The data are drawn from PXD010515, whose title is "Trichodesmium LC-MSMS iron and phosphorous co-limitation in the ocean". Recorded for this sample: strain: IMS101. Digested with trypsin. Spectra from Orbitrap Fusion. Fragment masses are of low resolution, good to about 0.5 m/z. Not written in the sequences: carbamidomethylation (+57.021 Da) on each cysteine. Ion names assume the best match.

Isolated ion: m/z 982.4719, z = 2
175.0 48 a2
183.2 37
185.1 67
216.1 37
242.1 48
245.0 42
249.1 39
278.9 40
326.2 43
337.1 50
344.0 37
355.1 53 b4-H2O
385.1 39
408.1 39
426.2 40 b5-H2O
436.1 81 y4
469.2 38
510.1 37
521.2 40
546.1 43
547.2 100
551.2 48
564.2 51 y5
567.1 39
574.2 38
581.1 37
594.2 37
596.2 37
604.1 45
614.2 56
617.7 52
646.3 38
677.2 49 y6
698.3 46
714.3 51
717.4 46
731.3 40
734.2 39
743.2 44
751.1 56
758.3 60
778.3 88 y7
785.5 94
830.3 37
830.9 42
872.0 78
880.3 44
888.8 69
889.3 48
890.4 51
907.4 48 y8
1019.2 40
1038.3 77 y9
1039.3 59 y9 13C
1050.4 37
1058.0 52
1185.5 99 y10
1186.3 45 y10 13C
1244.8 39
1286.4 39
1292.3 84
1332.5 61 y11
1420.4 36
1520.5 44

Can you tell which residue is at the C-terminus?
K (lysine).

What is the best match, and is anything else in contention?
TTLGATSFFMETLQDSSK
Estimated confidence: very high

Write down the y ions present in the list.
y4, y5, y6, y7, y8, y9, y10 and y11.

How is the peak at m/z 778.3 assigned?
The peak at m/z 778.3 is y7: the last 7 residues (TLQDSSK), charge 1+.

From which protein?
Uncharacterized protein (Tery_2890, Q110L4), residues 16 to 33.

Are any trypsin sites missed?
It has none.